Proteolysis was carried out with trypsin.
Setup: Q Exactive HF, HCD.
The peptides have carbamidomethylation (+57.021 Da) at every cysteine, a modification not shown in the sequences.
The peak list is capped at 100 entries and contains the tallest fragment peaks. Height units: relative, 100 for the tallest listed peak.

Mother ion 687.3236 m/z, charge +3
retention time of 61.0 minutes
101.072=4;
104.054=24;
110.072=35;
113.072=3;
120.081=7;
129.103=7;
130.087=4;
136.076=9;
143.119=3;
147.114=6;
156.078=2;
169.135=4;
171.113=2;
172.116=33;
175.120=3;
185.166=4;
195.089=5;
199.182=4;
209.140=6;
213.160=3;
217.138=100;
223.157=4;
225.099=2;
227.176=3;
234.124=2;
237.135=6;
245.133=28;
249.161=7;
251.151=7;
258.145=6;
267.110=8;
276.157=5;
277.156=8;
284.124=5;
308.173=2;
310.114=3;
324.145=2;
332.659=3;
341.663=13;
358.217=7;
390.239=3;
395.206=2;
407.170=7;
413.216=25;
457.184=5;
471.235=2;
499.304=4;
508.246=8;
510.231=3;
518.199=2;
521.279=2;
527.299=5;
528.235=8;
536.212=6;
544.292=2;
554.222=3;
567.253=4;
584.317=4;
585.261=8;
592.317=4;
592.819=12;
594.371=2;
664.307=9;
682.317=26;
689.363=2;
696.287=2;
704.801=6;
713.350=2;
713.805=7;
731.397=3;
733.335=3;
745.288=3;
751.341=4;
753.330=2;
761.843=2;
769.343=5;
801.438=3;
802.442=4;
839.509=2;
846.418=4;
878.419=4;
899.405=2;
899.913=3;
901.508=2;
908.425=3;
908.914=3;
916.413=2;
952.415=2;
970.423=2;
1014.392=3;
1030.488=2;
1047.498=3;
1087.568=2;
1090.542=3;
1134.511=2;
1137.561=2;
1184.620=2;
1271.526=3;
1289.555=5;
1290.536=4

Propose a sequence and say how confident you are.
* MIIYLHGFDSNSPGN[Deamidated]HEK, very high, 98%

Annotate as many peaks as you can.
  104.054 imm M
  110.072 imm H
  120.081 imm F
  129.103 y1-18
  130.087 y1-17
  136.076 imm Y
  147.114 y1
  195.089 int. HG
  199.182 int. II-28
  217.138 a2
  223.157 int. LH-28
  227.176 int. II
  245.133 b2
  249.161 int. IY-28
  251.151 int. LH
  258.145 y2-18
  267.110 int. HE
  276.157 y2
  277.156 int. IY
  308.173 int. LHG
  310.114 int. GN[Deamidated]H
  332.659 y6-18^2+
  341.663 y6^2+
  358.217 b3
  390.239 int. IIY
  395.206 y3-18
  407.170 int. PGN[Deamidated]H
  413.216 y3
  457.184 int. HGFD
  471.235 int. YLHG
  510.231 y4-18
  521.279 b4
  527.299 int. IYLH
  536.212 int. PGN[Deamidated]HE
  567.253 y5-18
  585.261 y5
  664.307 y6-18
  682.317 y6
  704.801 y13-18^2+
  713.805 y13^2+
  751.341 y7-18
  769.343 y7
  899.913 y16-17^2+
  908.425 y16^2+
  952.415 y9-18
  970.423 y9
  1030.488 precursor^2+
  1090.542 b9
  1271.526 y12-18
  1289.555 y12

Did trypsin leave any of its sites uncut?
No site was missed.

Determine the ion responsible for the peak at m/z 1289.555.
The ion y12 gives the peak at m/z 1289.555; it corresponds to the last 12 residues (GFDSNSPGNHEK), charge 1+.